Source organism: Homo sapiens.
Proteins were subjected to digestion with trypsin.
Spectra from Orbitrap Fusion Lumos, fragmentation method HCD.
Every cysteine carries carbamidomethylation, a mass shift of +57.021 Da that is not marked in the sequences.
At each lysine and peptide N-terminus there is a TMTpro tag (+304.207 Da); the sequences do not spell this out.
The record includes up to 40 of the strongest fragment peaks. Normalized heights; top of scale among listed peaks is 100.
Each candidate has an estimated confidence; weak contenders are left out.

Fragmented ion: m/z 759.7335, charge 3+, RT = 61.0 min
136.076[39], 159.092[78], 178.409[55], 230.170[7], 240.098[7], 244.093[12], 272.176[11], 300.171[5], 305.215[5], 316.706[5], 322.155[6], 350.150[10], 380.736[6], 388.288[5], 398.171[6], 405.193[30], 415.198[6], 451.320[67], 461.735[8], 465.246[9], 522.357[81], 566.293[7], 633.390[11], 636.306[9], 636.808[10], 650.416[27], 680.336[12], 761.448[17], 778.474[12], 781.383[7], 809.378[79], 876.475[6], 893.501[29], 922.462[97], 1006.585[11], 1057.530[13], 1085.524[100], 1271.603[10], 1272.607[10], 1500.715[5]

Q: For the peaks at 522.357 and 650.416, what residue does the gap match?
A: The match is glutamine (Q): gap 128.059, residue mass 128.059.

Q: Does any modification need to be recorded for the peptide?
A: Modifications to report: none.

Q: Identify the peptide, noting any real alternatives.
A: CTNELYWLDQQAK (0.99)

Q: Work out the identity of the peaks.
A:
  136.076 imm(Y)
  159.092 imm(W)
  244.093 internal NE
  272.176 internal WL-CO
  300.171 internal WL
  305.215 intact tag
  322.155 internal YW-CO
  350.150 internal YW
  415.198 internal WLD
  451.320 y1
  465.246 b1
  522.357 y2
  566.293 b2
  633.390 y3-NH3
  650.416 y3
  680.336 b3
  761.448 y4-NH3
  778.474 y4
  781.383 a4
  809.378 b4
  876.475 y5-NH3
  893.501 y5
  922.462 b5
  1006.585 y6
  1057.530 a6
  1085.524 b6
  1271.603 b7
  1272.607 b7 M+1

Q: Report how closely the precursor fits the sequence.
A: Error +1.3 ppm vs. calculated m/z 759.7325.

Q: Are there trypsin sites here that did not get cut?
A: The peptide contains none.